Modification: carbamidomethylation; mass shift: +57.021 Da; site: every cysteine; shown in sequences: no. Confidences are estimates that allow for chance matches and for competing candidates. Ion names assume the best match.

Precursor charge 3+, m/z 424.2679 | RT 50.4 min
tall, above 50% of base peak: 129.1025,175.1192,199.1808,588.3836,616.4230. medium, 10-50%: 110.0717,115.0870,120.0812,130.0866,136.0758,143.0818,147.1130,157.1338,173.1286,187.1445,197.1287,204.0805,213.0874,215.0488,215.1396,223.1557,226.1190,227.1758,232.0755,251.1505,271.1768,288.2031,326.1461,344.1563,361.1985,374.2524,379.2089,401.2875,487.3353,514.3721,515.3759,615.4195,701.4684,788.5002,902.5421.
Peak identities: 588.3836 -> y5; 175.1192 -> y1; 199.1808 -> a2; 788.5002 -> y7; 701.4684 -> y6; 487.3353 -> y4; 227.1758 -> b2; 374.2524 -> y3; 902.5421 -> y8; 344.1563 -> internal AANS
Sequence: IIAANSITLAKR
Certainty: 0.99
PTMs: none; Precursor mass error: +3.9 ppm; Bonds covered: 8 of 11; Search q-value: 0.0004; Observed mass: 1269.782 Da; Order not shown by the fragments: A10-K11

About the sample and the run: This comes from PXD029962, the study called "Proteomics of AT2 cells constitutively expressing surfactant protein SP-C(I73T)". This sample is of Mus musculus origin. Recorded for this sample: strain: C57BL/6J; material: isolated lung alveolar type 2 cells; genotype: wild type (WT/CreERT). Proteins were subjected to digestion with trypsin. Fragmentation by HCD; spectra measured on Q Exactive HF.